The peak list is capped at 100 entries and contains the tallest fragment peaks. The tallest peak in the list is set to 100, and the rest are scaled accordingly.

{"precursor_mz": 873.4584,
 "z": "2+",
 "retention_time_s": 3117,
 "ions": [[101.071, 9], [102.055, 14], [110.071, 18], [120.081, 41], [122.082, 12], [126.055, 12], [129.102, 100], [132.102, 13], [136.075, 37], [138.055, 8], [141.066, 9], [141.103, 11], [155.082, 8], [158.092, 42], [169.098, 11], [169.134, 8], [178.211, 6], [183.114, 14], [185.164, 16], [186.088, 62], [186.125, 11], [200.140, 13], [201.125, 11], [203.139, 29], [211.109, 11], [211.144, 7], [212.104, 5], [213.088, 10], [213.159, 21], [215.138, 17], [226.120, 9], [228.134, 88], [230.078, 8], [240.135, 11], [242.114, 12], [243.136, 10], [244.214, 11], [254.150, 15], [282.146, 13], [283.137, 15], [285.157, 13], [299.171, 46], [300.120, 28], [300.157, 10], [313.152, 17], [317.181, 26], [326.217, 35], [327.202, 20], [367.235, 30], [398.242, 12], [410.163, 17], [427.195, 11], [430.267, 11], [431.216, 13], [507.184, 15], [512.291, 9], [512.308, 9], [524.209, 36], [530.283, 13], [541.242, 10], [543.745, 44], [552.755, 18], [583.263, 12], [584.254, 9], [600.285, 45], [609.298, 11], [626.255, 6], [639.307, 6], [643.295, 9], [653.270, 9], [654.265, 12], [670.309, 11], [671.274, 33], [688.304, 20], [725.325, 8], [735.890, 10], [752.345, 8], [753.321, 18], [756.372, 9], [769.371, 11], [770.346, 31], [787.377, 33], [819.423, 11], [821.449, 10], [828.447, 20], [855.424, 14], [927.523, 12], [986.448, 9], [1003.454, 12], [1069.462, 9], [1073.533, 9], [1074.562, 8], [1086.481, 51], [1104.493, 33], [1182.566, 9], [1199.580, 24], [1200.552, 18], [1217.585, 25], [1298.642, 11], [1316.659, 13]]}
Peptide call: SGPANNFVSETLVLNAL
Confidence: secure
Competing matches: none in contention
Mods: none
Elemental formula: C77H124N20O26
Calculated monoisotopic mass: 1744.8996 Da
Mass error: +1.5 ppm
Share of listed intensity explained: 37%
Bond coverage: 13 of 16
Source protein: Keratin-associated protein 5-4-like (LOC113470498, A0A3Q0J8M7)
Position in protein: 22-38
Taxon: Diaphorina citri
Interpreted peaks:
1086.48: b11-H2O
299.17: y3-H2O
120.08: imm(F)
524.21: b6-NH3
671.27: b7-NH3
787.38: b8
1104.49: b11
770.35: b8-NH3
203.14: y2
317.18: y3
1217.59: b12
1199.58: b12-H2O
688.30: b7
327.20: int VLN
1200.55: b12-NH3
313.15: b4
410.16: b5-NH3
102.06: imm(E)
285.16: a4
431.22: int SETL
1316.66: b13
132.10: y1
242.11: b3
1003.45: b10
398.24: int VLNA
1298.64: b13-H2O
769.37: b8-H2O
427.20: b5
430.27: y4
300.16: y3-NH3
541.24: b6
226.12: int GPA
512.31: y5-NH3

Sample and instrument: Organism: Diaphorina citri. No enzymatic digestion preceded the measurement of these peptides. Data were collected on Orbitrap Fusion Lumos.